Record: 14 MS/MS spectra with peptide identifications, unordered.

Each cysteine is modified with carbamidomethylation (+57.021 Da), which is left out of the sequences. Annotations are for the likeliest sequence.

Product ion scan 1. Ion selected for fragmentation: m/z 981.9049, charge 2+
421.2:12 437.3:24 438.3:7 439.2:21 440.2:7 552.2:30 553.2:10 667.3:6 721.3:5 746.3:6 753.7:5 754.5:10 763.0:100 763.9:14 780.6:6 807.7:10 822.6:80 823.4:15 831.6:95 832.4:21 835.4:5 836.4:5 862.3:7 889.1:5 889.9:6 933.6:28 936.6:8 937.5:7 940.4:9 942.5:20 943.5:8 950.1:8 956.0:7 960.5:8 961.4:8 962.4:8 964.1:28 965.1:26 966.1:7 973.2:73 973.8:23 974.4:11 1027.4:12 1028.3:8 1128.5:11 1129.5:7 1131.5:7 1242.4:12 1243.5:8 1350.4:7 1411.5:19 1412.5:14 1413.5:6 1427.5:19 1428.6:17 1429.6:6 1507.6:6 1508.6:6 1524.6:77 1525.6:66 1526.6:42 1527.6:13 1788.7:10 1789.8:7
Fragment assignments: y3 = 437.3; y4 = 552.2; y5 = 667.3; y7 = 940.4; y8 = 1027.4; y9 = 1128.5; y10 = 1242.4; y12 = 1427.5; y13 = 1524.6; y13++ = 763.0; y14++ = 831.6; y15++ = 889.1; b3 = 439.2; b6 = 721.3; b7 = 835.4; b12 = 1411.5; b15 = 1788.7; y13-NH3 = 1507.6; y14-H2O++ = 822.6; b3-H2O = 421.2; precursor-H2O++ = 973.2; precursor-NH3++ = 973.8; y3 isotope = 438.3; b3 isotope = 440.2; y4 isotope = 553.2; y8 isotope = 1028.3; y9 isotope = 1129.5; y10 isotope = 1243.5; b12 isotope = 1412.5; y12 isotope = 1428.6; y13 isotope = 1525.6; b15 isotope = 1789.8
Top candidate: WDHPGQNTSCLDDFDR
Estimated probability: 99%
PTMs: only the fixed ones
Precursor mass error: -0.5 ppm

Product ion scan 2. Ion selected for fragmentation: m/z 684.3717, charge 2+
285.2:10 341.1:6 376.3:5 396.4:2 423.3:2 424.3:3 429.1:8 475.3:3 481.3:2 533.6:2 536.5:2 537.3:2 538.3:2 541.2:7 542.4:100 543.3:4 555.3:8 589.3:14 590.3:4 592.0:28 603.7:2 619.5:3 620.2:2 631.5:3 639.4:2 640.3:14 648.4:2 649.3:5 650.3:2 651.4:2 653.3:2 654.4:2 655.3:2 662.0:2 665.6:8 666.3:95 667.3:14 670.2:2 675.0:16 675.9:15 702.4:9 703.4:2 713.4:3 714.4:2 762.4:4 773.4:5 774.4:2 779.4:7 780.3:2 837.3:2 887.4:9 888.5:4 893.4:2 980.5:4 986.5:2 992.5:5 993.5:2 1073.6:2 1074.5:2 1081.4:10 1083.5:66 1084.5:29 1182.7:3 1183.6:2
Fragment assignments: y4 = 475.3; y5 = 589.3; y6 = 702.4; y7 = 773.4; y8 = 887.4; y9 = 986.5; y10 = 1083.5; y10++ = 542.4; y11 = 1182.7; y11++ = 592.0; b3 = 285.2; b5 = 481.3; b7 = 666.3; b8 = 779.4; b9 = 893.4; b10 = 992.5; b7-NH3 = 649.3; b8-NH3 = 762.4; y5 isotope = 590.3; b7-NH3 isotope = 650.3; b7 isotope = 667.3; y6 isotope = 703.4; y7 isotope = 774.4; b8 isotope = 780.3; y8 isotope = 888.5; b10 isotope = 993.5; y10 isotope = 1084.5; y11 isotope = 1183.6
Top candidate: GQVPVNAINVNSR
Estimated probability: 99%
PTMs: none
Precursor mass error: -2.1 ppm

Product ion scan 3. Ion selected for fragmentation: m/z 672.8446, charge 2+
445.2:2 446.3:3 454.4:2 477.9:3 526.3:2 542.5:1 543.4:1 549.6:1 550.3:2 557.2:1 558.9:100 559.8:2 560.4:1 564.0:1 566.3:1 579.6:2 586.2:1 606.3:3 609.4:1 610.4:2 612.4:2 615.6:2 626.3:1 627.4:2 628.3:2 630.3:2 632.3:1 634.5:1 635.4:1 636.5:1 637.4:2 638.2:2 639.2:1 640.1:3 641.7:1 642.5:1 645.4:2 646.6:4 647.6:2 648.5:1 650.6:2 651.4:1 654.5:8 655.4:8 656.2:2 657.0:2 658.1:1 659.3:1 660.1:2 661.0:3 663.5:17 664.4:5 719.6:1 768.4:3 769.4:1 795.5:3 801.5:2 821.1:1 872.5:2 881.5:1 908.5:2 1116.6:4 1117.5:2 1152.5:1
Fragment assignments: y4 = 446.3; y7 = 801.5; y10 = 1116.6; y10++ = 558.9; y6-H2O = 654.5; b7-H2O = 768.4; precursor-H2O++ = 663.5; b7-H2O isotope = 769.4; y10 isotope = 1117.5
Top candidate: EVPM[+15.9949]AEIIEAAR
Estimated probability: 90%
PTMs: oxidation on M4
Precursor mass error: -0.6 ppm

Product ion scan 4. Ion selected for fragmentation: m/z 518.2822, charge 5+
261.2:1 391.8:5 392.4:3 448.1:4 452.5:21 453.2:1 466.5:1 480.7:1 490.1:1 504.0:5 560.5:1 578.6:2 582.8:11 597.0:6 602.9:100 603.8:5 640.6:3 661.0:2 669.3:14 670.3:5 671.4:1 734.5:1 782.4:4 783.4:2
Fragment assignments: y8++ = 504.0; y15+++ = 602.9; y16+++ = 640.6; b6 = 669.3; b6 isotope = 670.3
Top candidate: FLPPDVIPQIFSNITSIHHFHK
Estimated probability: 90%
PTMs: none
Precursor mass error: -0.0 ppm

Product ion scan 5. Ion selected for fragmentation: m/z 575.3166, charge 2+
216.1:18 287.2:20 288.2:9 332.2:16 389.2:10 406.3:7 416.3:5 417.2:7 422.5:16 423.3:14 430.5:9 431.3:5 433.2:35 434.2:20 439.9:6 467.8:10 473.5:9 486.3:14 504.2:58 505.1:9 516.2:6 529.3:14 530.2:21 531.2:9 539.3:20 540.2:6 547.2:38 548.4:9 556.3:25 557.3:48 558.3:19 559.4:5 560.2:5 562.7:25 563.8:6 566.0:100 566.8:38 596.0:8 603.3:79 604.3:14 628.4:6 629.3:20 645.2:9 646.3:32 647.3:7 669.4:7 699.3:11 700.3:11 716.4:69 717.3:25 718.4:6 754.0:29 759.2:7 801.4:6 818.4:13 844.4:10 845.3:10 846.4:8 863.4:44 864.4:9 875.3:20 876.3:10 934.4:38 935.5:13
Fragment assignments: y3 = 332.2; y4 = 433.2; y5 = 504.2; y6 = 603.3; y7 = 716.4; y8 = 863.4; y9 = 934.4; y9++ = 467.8; b2 = 216.1; b3 = 287.2; b5 = 547.2; b6 = 646.3; b8 = 818.4; b4-NH3 = 417.2; b5-H2O = 529.3; b5-NH3 = 530.2; b6-H2O = 628.4; b6-NH3 = 629.3; b8-NH3 = 801.4; a4 = 406.3; b7-H2O or y7-NH3 = 699.3; precursor-H2O++ = 566.0; y5 isotope = 505.1; b5-NH3 isotope = 531.2; b5 isotope = 548.4; y6 isotope = 604.3; b6 isotope = 647.3; y8 isotope = 864.4; y9 isotope = 935.5
Top candidate: TNAFLVATNAK
Estimated probability: 99%
PTMs: none
Precursor mass error: -0.3 ppm

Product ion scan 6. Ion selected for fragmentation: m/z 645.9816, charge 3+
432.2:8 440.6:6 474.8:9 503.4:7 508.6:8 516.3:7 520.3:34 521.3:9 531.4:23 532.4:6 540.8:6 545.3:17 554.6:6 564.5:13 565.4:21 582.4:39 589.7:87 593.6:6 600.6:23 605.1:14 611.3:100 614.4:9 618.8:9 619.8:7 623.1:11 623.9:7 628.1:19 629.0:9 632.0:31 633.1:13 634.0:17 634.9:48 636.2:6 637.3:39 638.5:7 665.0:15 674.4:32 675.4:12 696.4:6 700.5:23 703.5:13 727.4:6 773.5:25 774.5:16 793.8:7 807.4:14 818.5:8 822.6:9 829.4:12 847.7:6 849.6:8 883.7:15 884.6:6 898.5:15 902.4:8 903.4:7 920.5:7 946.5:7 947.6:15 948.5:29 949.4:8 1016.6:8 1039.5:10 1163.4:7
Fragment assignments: y5 = 545.3; y6 = 674.4; y7 = 773.5; y9 = 1016.6; y10++ = 565.4; y15++ = 847.7; b5 = 516.3; b7 = 807.4; b8 = 920.5; b10 = 1163.4; b10++ = 582.4; b11++ = 632.0; b12++ = 696.4; y9++ or b9-H2O++ = 508.6; y6 isotope = 675.4
Top candidate: NQGSEYQLNEVEPLSTK
Estimated probability: 90%
PTMs: none
Precursor mass error: +0.4 ppm

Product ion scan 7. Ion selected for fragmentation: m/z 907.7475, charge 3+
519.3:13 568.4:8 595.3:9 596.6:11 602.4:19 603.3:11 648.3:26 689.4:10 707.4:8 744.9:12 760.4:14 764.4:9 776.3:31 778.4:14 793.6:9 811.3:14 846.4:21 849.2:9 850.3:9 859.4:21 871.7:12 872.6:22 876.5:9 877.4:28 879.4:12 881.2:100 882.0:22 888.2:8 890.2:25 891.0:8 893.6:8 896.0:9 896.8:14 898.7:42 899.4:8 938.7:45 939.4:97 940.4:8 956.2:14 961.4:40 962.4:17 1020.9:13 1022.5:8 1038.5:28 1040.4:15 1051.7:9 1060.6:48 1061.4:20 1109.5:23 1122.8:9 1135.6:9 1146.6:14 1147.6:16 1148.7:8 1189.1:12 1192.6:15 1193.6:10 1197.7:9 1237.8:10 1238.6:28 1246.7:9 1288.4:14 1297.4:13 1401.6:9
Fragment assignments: y6 = 811.3; y8 = 1038.5; y9 = 1135.6; y9++ = 568.4; y10 = 1192.6; y15++ = 881.2; y16++ = 938.7; y18++ = 1060.6; y20++ = 1146.6; y22++ = 1246.7; b6 = 602.4; b8 = 846.4; b9 = 961.4; b18++ = 956.2; b23++ = 1288.4; b9 isotope = 962.4; y10 isotope = 1193.6
Top candidate: TQVTGDPFDPNTQQGPQVDEEQYK
Estimated probability: 90%
PTMs: none
Precursor mass error: +0.2 ppm

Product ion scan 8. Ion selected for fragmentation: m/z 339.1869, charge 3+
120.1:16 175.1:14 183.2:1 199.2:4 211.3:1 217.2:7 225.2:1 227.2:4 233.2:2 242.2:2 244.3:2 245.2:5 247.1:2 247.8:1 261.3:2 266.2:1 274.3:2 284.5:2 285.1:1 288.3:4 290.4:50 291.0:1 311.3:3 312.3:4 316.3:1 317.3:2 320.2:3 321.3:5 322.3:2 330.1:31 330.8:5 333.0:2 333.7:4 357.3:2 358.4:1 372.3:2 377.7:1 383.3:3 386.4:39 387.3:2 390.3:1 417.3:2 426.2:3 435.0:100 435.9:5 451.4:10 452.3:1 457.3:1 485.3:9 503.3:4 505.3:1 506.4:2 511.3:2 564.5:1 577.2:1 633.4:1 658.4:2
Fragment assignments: y1 = 175.1; y2 = 312.3; y3 = 383.3; y5 = 658.4; y5++ = 330.1; y6++ = 386.4; y7++ = 435.0; y7+++ = 290.4; b2 = 245.2; b5++ = 317.3; b2-H2O = 227.2; a2 = 217.2; Imm-F = 120.1
Top candidate: FPIFQAHR
Estimated probability: 99%
PTMs: none
Precursor mass error: -1.0 ppm

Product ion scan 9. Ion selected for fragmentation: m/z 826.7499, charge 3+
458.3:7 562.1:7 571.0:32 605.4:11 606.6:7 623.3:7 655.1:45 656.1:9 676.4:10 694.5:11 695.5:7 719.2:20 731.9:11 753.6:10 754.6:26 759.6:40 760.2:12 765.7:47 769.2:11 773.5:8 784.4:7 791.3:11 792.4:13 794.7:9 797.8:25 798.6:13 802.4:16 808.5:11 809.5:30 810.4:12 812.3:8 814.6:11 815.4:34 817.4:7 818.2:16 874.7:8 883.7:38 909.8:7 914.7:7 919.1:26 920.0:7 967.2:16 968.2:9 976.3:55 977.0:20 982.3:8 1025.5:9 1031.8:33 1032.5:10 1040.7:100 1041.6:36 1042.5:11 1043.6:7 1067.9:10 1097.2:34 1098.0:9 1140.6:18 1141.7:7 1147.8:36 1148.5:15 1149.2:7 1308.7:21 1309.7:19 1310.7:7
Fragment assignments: y8 = 914.7; y10 = 1140.6; y10++ = 571.0; y12 = 1308.7; y12++ = 655.1; y13++ = 719.2; y14++ = 754.6; y16++ = 883.7; y17++ = 919.1; y18++ = 976.3; y19++ = 1040.7; y20++ = 1097.2; y20+++ = 731.9; y21++ = 1147.8; y21+++ = 765.7; b20++ = 1067.9; b16-H2O++ = 817.4; y9-H2O or b10-NH3 = 1025.5; y10 isotope = 1141.7; y12 isotope = 1309.7
Top candidate: SPTIENAEEAKPAPESPKQETPK
Estimated probability: 99%
PTMs: none
Precursor mass error: -0.3 ppm

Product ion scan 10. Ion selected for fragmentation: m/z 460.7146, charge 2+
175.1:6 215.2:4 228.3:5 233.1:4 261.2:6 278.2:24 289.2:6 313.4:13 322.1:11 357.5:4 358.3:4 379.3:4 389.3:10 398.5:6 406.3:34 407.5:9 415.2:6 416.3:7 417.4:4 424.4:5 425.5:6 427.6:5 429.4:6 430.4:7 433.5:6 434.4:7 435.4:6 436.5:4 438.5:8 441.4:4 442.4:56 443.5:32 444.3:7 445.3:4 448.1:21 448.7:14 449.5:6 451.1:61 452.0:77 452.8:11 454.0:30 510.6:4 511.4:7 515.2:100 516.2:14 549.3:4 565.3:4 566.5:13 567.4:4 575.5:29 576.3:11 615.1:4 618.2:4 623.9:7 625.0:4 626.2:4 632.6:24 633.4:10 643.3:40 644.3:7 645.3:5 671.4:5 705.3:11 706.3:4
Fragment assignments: y1 = 175.1; y2 = 289.2; y4 = 515.2; y5 = 643.3; y5++ = 322.1; b2 = 278.2; b3 = 406.3; b5 = 632.6; y5-H2O++ = 313.4; b2-NH3 = 261.2; b3-NH3 = 389.3; precursor-H2O++ = 452.0; y4 isotope = 516.2; b5 isotope = 633.4; y5 isotope = 644.3
Top candidate: YNQPENR
Estimated probability: 98%
PTMs: none
Precursor mass error: -0.2 ppm

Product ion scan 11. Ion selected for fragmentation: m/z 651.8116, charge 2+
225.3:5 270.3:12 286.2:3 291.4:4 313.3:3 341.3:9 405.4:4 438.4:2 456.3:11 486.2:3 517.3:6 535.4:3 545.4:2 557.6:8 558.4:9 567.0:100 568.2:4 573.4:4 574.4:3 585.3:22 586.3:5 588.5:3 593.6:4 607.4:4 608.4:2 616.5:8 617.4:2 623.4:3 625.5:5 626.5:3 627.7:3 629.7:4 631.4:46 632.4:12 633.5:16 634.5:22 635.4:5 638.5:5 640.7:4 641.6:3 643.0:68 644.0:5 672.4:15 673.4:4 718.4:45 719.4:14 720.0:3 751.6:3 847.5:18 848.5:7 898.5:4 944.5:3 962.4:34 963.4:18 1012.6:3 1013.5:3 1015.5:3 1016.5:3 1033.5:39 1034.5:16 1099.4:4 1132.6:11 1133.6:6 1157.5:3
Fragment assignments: y3 = 291.4; y4 = 405.4; y6 = 631.4; y7 = 718.4; y8 = 847.5; y9 = 962.4; y10 = 1033.5; y11 = 1132.6; y11++ = 567.0; y12++ = 616.5; b3 = 270.3; b4 = 341.3; b5 = 456.3; b6 = 585.3; b7 = 672.4; b9 = 898.5; b10 = 1012.6; b11 = 1099.4; y9-H2O = 944.5; y10-H2O = 1015.5; b5-H2O = 438.4; a4 = 313.3; precursor-H2O++ = 643.0; b6 isotope = 586.3; y6 isotope = 632.4; b7 isotope = 673.4; y7 isotope = 719.4; y8 isotope = 848.5; y9 isotope = 963.4; b10 isotope = 1013.5; y10 isotope = 1034.5; y11 isotope = 1133.6
Top candidate: AVVADESPENSGK
Estimated probability: 99%
PTMs: none
Precursor mass error: -1.0 ppm

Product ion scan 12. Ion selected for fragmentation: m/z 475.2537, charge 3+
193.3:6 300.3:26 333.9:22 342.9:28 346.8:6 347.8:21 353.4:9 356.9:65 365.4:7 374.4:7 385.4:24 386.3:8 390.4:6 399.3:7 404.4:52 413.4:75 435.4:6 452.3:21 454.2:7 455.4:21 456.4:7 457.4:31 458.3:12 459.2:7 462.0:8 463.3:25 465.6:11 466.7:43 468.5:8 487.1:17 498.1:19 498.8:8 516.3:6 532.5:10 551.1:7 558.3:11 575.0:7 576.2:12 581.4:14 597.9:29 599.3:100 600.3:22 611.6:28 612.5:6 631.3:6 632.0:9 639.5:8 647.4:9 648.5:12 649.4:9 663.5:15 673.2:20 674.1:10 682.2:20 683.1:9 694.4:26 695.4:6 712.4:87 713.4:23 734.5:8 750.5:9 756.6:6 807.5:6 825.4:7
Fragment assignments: y4 = 452.3; y5 = 599.3; y8++ = 462.0; b8++ = 487.1; b5++ or y5++ = 300.3; b6-H2O++ or y6-H2O++ = 347.8; y6++ or b6++ = 356.9; b7-H2O++ or y7-H2O++ = 404.4; y7++ or b7++ = 413.4; y5-H2O or b5-H2O = 581.4; b6-H2O or y6-H2O = 694.4; y6 or b6 = 712.4; y5 isotope = 600.3
Top candidate: EKEDPLLFSAFK
Estimated probability: 99%
PTMs: none
Precursor mass error: -0.1 ppm

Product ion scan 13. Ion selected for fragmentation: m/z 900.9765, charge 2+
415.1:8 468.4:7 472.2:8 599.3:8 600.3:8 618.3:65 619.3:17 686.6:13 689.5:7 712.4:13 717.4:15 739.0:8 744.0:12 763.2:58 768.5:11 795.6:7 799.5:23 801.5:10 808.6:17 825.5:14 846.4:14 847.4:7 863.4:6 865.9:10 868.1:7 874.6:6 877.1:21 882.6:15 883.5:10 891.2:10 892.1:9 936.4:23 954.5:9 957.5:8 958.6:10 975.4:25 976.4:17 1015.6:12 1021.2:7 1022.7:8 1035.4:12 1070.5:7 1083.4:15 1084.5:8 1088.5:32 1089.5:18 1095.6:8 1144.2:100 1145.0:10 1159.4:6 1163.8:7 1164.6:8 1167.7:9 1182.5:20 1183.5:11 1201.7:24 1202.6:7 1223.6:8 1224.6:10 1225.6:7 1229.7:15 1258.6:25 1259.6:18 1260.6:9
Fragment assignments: y5 = 618.3; y6 = 717.4; y7 = 846.4; y8 = 975.4; y9 = 1088.5; y10 = 1201.7; y11 = 1258.6; y12++ = 686.6; y13++ = 744.0; y14++ = 808.6; b6 = 599.3; b7 = 712.4; b8 = 825.5; b9 = 954.5; b10 = 1083.4; b11 = 1182.5; y5-H2O = 600.3; y8-H2O = 957.5; y9-H2O = 1070.5; b9-H2O = 936.4; b11-H2O = 1164.6; y5 isotope = 619.3; y7 isotope = 847.4; y8 isotope = 976.4; b10 isotope = 1084.5; y9 isotope = 1089.5; b11 isotope = 1183.5; y10 isotope = 1202.6; y11 isotope = 1259.6
Top candidate: AIEDLGLLEEVPMDKK with an M+1 precursor
Estimated probability: 90%
PTMs: none

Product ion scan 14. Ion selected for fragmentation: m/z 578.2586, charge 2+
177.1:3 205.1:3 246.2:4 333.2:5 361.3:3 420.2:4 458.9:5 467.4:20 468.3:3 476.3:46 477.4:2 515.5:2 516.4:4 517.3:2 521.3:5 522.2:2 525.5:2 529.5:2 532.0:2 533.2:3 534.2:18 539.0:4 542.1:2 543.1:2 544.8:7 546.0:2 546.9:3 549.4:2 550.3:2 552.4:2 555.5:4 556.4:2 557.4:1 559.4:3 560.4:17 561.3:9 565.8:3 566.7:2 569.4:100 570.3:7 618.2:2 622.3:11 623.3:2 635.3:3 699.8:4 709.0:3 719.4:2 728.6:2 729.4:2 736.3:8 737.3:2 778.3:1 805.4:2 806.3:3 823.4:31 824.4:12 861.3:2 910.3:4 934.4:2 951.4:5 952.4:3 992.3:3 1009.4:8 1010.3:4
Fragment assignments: y2 = 246.2; y3 = 361.3; y4 = 521.3; y5 = 622.3; y6 = 736.3; y7 = 823.4; y8 = 951.4; y8++ = 476.3; b2 = 205.1; b3 = 333.2; b4 = 420.2; b5 = 534.2; b6 = 635.3; b8 = 910.3; b9 = 1009.4; y7-H2O = 805.4; y7-NH3 = 806.3; y8-H2O++ = 467.4; b6-NH3 = 618.2; b9-NH3 = 992.3; a2 = 177.1; precursor-H2O++ = 569.4; y4 isotope = 522.2; y5 isotope = 623.3; y6 isotope = 737.3; y7 isotope = 824.4; y8 isotope = 952.4; b9 isotope = 1010.3
Top candidate: GFQSNTCDVK
Estimated probability: 99%
PTMs: only the fixed ones
Precursor mass error: +0.0 ppm

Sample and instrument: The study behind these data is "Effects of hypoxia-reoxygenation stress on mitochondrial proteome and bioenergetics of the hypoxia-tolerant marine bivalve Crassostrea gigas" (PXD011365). Organism: Magallana gigas. Proteolysis: trypsin. Fragment tolerance: 0.5 m/z.